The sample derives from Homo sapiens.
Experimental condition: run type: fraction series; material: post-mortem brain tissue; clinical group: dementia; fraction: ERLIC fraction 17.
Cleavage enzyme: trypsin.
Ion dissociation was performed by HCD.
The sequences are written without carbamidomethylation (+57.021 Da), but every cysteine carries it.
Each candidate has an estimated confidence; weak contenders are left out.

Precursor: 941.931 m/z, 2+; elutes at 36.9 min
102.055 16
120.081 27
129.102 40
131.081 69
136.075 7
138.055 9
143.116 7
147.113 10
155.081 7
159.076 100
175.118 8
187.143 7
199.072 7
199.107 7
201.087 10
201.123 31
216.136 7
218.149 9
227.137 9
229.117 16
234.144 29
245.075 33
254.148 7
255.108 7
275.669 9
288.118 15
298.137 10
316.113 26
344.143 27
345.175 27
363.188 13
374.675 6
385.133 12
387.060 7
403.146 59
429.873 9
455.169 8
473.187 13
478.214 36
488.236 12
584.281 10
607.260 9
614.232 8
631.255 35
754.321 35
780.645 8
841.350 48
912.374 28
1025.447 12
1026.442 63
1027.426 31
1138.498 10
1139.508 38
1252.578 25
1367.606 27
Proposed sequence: SAEDLDLLNASFQ(deam)DESK (prob. 99%)
Modified residues: deamidation on Q13; Chemical formula: C79H123N19O34; Matched intensity: 75%; Bond coverage: 14 of 16; Species: Homo sapiens; Measured neutral mass: 1881.847 Da; Stretches of unproven order: S1-A2, N9-A10
Fragment annotation:
* 159.08 = b2
* 131.08 = a2
* 1026.44 = y9
* 403.15 = b4
* 841.35 = y7
* 129.10 = y1-H2O
* 1139.51 = y10
* 478.21 = y4
* 631.26 = b6
* 754.32 = y6
* 245.08 = internal-ED
* 201.12 = internal-DL-CO
* 234.14 = y2
* 120.08 = F immonium
* 344.14 = internal-DLD
* 345.18 = y3-H2O
* 1367.61 = y12
* 316.11 = internal-AED
* 102.06 = E immonium
* 229.12 = internal-DL
* 288.12 = b3
* 363.19 = y3
* 473.19 = internal-EDLD
* 385.13 = b4-H2O
* 201.09 = internal-AE
* 147.11 = y1
* 607.26 = y5
* 216.14 = y2-H2O